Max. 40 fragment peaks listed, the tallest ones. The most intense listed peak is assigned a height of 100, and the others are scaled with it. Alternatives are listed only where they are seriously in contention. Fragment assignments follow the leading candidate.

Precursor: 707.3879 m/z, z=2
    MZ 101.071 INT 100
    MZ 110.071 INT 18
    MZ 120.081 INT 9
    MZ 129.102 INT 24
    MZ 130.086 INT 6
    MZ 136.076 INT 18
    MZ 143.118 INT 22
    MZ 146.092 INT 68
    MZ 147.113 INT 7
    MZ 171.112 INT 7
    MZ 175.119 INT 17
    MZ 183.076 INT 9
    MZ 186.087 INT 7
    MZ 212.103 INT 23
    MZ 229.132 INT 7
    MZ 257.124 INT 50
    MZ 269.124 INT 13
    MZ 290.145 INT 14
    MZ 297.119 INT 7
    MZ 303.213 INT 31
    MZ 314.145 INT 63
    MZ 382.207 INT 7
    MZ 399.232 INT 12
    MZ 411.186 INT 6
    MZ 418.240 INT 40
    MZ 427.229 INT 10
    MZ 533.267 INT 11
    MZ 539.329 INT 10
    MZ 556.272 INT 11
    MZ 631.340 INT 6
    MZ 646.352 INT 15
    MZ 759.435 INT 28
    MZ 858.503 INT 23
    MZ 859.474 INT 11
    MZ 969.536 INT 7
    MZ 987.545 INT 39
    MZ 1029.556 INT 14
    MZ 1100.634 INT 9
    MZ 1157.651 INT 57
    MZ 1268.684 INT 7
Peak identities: 101.07 a1, 314.15 b3, 1157.65 y10, 257.12 b2, 418.24 y3, 987.55 y8, 303.21 y2, 759.44 y6, 129.10 y1-H2O, 858.50 y7, 143.12 GI-CO internal, 646.35 y5, 399.23 a4, 533.27 y4, 556.27 b5, 427.23 b4, 1100.63 y9, 147.11 y1, 969.54 y8-H2O, 186.09 QG internal, 229.13 a2, 297.12 b3-NH3, 171.11 GI internal, 1268.68 y11-NH3, 130.09 y1-NH3
Top candidate: [Carbamidomethyl]-AQGIEVLLDDRK, 0.70

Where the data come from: The material is from Escherichia coli. The peptides result from digestion with trypsin. The mass spectrometer used was Q Exactive, with HCD as the fragmentation method.